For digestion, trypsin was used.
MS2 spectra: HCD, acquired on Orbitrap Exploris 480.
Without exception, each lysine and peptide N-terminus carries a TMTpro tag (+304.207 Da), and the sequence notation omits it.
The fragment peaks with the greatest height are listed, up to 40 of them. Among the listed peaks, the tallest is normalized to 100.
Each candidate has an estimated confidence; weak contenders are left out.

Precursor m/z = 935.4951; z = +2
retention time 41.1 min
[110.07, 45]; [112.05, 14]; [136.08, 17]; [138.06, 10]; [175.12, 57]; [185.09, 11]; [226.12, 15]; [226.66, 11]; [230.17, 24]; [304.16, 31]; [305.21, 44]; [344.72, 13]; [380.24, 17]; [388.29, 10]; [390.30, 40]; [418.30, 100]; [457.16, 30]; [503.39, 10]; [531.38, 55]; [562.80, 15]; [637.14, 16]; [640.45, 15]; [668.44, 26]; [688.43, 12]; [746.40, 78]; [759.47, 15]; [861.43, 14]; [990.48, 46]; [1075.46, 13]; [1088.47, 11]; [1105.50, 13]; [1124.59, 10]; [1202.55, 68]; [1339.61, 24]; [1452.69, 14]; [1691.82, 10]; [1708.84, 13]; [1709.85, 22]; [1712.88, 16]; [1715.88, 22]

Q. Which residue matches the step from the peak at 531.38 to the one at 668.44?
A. The two peaks differ by 137.06; this matches histidine (H), residue mass 137.06.

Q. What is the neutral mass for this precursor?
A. Take the m/z, subtract 1.00728, multiply what remains by 2, and you get 1868.976 Da.

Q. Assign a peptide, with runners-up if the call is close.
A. LIHPDEDISLEER
Assignment confidence: almost certain
Other candidates: none found

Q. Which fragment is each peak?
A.
175.12,y_1+ +R
304.16,y_2+ +E
746.40,y_6+
861.43,y_7+ +D
990.48,y_8+ +E
1105.50,y_9+ +D
1202.55,y_10+ +P
1339.61,y_11+ +H
1452.69,y_12+ +I
418.30,b_1+ +L
531.38,b_2+ +I
668.44,b_3+ +H
1124.59,b_7+
562.80,b_7++
1088.47,y_9-NH3+
390.30,a_1+
503.39,a_2+
640.45,a_3+
457.16,internal PDED
110.07,H immonium
305.21,tag ion

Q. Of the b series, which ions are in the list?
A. b1, b2, b3 and b7.

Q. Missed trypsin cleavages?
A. Missed sites: 0.

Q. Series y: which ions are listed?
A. y1, y2, y6, y7, y8, y9, y10, y11 and y12.